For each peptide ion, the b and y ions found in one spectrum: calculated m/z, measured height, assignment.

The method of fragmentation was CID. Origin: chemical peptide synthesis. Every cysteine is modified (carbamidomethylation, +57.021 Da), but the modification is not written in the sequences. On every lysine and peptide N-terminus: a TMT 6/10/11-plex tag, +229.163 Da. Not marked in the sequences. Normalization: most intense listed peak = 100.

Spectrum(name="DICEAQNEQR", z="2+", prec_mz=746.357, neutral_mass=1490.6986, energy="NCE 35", peak_mz=np.array([303.178, 337.664, 345.197, 373.183, 432.220, 458.281, 546.263, 574.262, 618.312, 674.322, 747.354, 818.392, 874.401, 946.450, 1034.432, 1060.493, 1147.516, 1189.536, 1317.594]), h=np.array([40, 2, 100, 1, 5, 36, 21, 2, 58, 15, 3, 62, 28, 74, 68, 35, 82, 85, 32]), annotation=["y2", "y5²⁺", "b1", "y6²⁺", "y3", "b2", "y4", "y9²⁺", "b3", "y5", "b4", "b5", "y7", "b6", "y8", "b7", "y9", "b8", "b9"])

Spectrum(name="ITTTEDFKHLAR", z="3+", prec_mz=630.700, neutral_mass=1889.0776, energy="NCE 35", peak_mz=np.array([246.156, 343.254, 359.240, 427.282, 444.302, 496.299, 500.816, 545.350, 558.330, 622.851, 646.397, 673.375, 697.900, 723.899, 766.430, 774.423, 775.440, 822.972, 853.557, 858.490, 890.467, 1000.625]), h=np.array([1, 5, 2, 1, 2, 4, 100, 3, 20, 3, 2, 3, 14, 4, 14, 28, 11, 13, 1, 24, 39, 2]), annotation=["y2", "b1", "y3", "y5²⁺", "b2", "y4", "y6²⁺", "b3", "y7²⁺", "y8²⁺", "b4", "y9²⁺", "b8²⁺", "y10²⁺", "b9²⁺", "y11²⁺", "b5", "b10²⁺", "y5", "b11²⁺", "b6", "y6"])

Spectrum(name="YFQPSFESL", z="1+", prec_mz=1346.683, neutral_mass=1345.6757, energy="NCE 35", peak_mz=np.array([393.234, 540.302, 668.361, 679.330, 765.413, 807.388, 852.445, 954.457, 999.514, 1128.556, 1215.588]), h=np.array([7, 23, 100, 14, 3, 2, 15, 3, 25, 80, 36]), annotation=["b1", "b2", "b3", "y6", "b4", "y7", "b5", "y8", "b6", "b7", "b8"])

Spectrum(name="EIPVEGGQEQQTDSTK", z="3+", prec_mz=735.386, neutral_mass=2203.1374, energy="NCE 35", peak_mz=np.array([359.213, 376.276, 454.748, 472.297, 477.323, 518.777, 564.355, 569.350, 583.299, 647.328, 668.418, 675.839, 679.382, 704.349, 768.871, 780.430, 797.461, 818.405, 854.482, 866.931, 908.489, 911.504, 923.473, 1036.547, 1039.562, 1165.590, 1168.605, 1296.663, 1424.722]), h=np.array([13, 100, 13, 97, 56, 15, 54, 5, 13, 8, 67, 8, 67, 72, 15, 74, 64, 3, 21, 74, 28, 13, 8, 13, 38, 3, 36, 21, 3]), annotation=["b1", "y1", "y6²⁺", "b2", "y2", "y7²⁺", "y3", "b3", "y8²⁺", "y9²⁺", "b4", "y10²⁺", "y4", "y11²⁺", "y12²⁺", "y5", "b5", "y13²⁺", "b6", "y14²⁺", "y6", "b7", "y15²⁺", "y7", "b8", "y8", "b9", "b10", "b11"])

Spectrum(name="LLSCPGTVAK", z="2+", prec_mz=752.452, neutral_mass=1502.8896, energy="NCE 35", peak_mz=np.array([343.254, 376.276, 447.313, 456.338, 543.370, 546.381, 647.429, 703.401, 704.450, 800.454, 801.503, 857.475, 958.523, 961.534, 1048.566, 1057.591, 1128.628, 1161.650]), h=np.array([34, 23, 27, 32, 26, 12, 7, 43, 22, 6, 100, 4, 11, 23, 43, 13, 12, 30]), annotation=["b1", "y1", "y2", "b2", "b3", "y3", "y4", "b4", "y5", "b5", "y6", "b6", "b7", "y7", "y8", "b8", "b9", "y9"])